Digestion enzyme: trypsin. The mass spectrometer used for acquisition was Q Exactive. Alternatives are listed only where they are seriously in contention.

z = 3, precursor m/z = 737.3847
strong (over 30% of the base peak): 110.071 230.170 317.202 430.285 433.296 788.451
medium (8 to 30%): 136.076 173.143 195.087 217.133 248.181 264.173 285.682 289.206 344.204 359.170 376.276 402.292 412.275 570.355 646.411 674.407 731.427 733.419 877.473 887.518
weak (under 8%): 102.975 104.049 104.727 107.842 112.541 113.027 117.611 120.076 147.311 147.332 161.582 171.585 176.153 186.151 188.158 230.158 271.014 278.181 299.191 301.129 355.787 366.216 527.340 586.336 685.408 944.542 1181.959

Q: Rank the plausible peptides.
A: [TMT6plex]-SLPFGGVGNSGMGSYHGK[TMT6plex], probability 0.99

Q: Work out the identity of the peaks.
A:
imm. H: 110.071
imm. Y: 136.076
int HG: 195.087
whole tag: 230.170
y(3)++: 285.682
a(1): 289.206
int YH: 301.129
b(1): 317.202
int PFGG: 359.170
y(1): 376.276
a(2): 402.292
b(2)-H2O: 412.275
b(2): 430.285
y(2): 433.296
b(3): 527.340
y(3): 570.355
a(4): 646.411
b(4): 674.407
b(5): 731.427
y(4): 733.419
b(6): 788.451
y(6): 877.473
b(7): 887.518
b(8): 944.542

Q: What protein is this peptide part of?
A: Aldehyde dehydrogenase, dimeric NADP-preferring (ALDH3A1, P30838), residues 399 to 416.

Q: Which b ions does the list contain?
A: b1, b2, b3, b4, b5, b6, b7 and b8.

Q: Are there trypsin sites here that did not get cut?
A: No.